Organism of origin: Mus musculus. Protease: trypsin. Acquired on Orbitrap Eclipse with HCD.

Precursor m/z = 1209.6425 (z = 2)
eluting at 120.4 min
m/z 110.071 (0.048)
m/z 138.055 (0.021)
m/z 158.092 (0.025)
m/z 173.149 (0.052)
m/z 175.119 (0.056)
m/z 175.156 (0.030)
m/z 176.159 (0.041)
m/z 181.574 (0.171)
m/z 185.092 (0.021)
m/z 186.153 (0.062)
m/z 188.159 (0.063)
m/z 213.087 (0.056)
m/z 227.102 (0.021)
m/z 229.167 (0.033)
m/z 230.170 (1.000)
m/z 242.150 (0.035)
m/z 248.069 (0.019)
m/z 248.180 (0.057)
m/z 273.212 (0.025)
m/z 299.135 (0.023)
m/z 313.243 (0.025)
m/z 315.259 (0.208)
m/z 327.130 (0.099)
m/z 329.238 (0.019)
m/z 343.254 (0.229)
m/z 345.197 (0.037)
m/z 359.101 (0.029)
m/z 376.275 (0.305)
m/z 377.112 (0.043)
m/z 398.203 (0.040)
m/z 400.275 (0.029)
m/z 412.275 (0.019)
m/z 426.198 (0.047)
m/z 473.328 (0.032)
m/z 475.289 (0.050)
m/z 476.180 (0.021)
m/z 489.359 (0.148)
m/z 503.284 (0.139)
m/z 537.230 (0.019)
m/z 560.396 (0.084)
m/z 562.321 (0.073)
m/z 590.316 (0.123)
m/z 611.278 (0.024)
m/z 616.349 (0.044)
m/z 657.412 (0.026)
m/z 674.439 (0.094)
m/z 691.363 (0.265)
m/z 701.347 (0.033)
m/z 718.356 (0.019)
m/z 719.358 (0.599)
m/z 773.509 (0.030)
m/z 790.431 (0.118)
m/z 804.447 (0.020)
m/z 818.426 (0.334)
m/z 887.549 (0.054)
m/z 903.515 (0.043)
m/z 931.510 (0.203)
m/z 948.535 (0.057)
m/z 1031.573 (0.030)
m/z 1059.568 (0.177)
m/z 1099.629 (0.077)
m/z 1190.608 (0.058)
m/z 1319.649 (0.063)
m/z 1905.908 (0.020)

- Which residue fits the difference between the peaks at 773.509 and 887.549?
  A residue mass of 114.043, that of asparagine (N), matches the observed gap of 114.040.

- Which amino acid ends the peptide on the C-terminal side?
  Lysine (K)

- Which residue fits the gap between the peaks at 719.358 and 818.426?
  The two peaks differ by 99.068; this matches valine (V), residue mass 99.068.

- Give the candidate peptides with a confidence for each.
  [TMT6plex]-IC[Carbamidomethyl]SEVLQMEPDNVNALK[TMT6plex]
Conf.: confident, 99%

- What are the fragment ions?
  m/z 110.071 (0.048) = ?
m/z 138.055 (0.021) = ?
m/z 158.092 (0.025) = ?
m/z 173.149 (0.052) = ?
m/z 175.119 (0.056) = ?
m/z 175.156 (0.030) = ?
m/z 176.159 (0.041) = ?
m/z 181.574 (0.171) = ?
m/z 185.092 (0.021) = int. PD-CO
m/z 186.153 (0.062) = ?
m/z 188.159 (0.063) = ?
m/z 213.087 (0.056) = int. PD
m/z 227.102 (0.021) = int. EP
m/z 229.167 (0.033) = ?
m/z 230.170 (1.000) = intact tag
m/z 242.150 (0.035) = int. LQ
m/z 248.069 (0.019) = int. C[Carbamidomethyl]S
m/z 248.180 (0.057) = ?
m/z 273.212 (0.025) = ?
m/z 299.135 (0.023) = ?
m/z 313.243 (0.025) = ?
m/z 315.259 (0.208) = a1
m/z 327.130 (0.099) = int. PDN
m/z 329.238 (0.019) = ?
m/z 343.254 (0.229) = b1
m/z 345.197 (0.037) = ?
m/z 359.101 (0.029) = int. C[Carbamidomethyl]SE-H2O
m/z 376.275 (0.305) = y1
m/z 377.112 (0.043) = int. C[Carbamidomethyl]SE
m/z 398.203 (0.040) = ?
m/z 400.275 (0.029) = ?
m/z 412.275 (0.019) = ?
m/z 426.198 (0.047) = int. PDNV
m/z 473.328 (0.032) = ?
m/z 475.289 (0.050) = a2
m/z 476.180 (0.021) = int. C[Carbamidomethyl]SEV
m/z 489.359 (0.148) = y2
m/z 503.284 (0.139) = b2
m/z 537.230 (0.019) = ?
m/z 560.396 (0.084) = y3
m/z 562.321 (0.073) = a3
m/z 590.316 (0.123) = b3
m/z 611.278 (0.024) = int. PDNVNA
m/z 616.349 (0.044) = ?
m/z 657.412 (0.026) = y4-NH3
m/z 674.439 (0.094) = y4
m/z 691.363 (0.265) = a4
m/z 701.347 (0.033) = b4-H2O
m/z 718.356 (0.019) = ?
m/z 719.358 (0.599) = b4
m/z 773.509 (0.030) = y5
m/z 790.431 (0.118) = a5
m/z 804.447 (0.020) = ?
m/z 818.426 (0.334) = b5
m/z 887.549 (0.054) = y6
m/z 903.515 (0.043) = a6
m/z 931.510 (0.203) = b6
m/z 948.535 (0.057) = ?
m/z 1031.573 (0.030) = a7
m/z 1059.568 (0.177) = b7
m/z 1099.629 (0.077) = y8
m/z 1190.608 (0.058) = b8
m/z 1319.649 (0.063) = b9
m/z 1905.908 (0.020) = ?

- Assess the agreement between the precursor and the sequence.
  From the calculated m/z, 1209.6423, an error of +0.2 ppm follows.

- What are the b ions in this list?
  b1, b2, b3, b4, b5, b6, b7, b8 and b9.

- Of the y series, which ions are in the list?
  y1, y2, y3, y4, y5, y6 and y8.

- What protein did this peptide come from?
  DnaJ homolog subfamily C member 3 (Dnajc3, Q91YW3), residues 328 to 344.